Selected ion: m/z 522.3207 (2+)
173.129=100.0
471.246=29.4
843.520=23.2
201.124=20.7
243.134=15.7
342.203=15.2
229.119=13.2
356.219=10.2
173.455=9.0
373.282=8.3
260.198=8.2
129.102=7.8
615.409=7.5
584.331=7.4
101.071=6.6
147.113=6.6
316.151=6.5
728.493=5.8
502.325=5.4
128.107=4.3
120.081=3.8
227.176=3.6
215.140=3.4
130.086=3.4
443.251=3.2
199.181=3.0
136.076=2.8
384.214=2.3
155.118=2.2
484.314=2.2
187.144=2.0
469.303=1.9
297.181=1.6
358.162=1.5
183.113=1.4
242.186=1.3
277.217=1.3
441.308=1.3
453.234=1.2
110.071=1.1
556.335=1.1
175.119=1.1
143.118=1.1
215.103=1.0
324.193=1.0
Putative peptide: TVDILEILK
Posterior probability: 0.99
Calculated monoisotopic mass: 1042.6274 Da; Precursor mass error: -0.5 ppm; Explained intensity: 85%; Bond coverage: 7 of 8; From protein: TIGR02687 family protein (HMPREF0397_1327, D5RDP2); Residues: 179-187; Order taken from the database: T1-V2
Marked peaks:
a2	173.13
internal-DILE	471.25
y7	843.52
b2	201.12
internal-LE	243.13
internal-DIL	342.20
internal-DI	229.12
internal-ILE	356.22
y3	373.28
y2	260.20
y1-H2O	129.10
y5	615.41
y1	147.11
b3	316.15
y6	728.49
y4	502.33
internal-IL	227.18
internal-LE-CO	215.14
y1-NH3	130.09
internal-IL-CO	199.18
y4-H2O	484.31
internal-ILEI	469.30
b2-H2O	183.11
y2-H2O	242.19
internal-VD	215.10

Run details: The sample under study is from Fusobacterium nucleatum subsp. nucleatum ATCC 23726. Conditions of this sample: strain: ATCC 23726; material: cells; genome: NZ_CP028109.1. The digestion used trypsin. Fragment spectra were generated by HCD and measured on Orbitrap Fusion.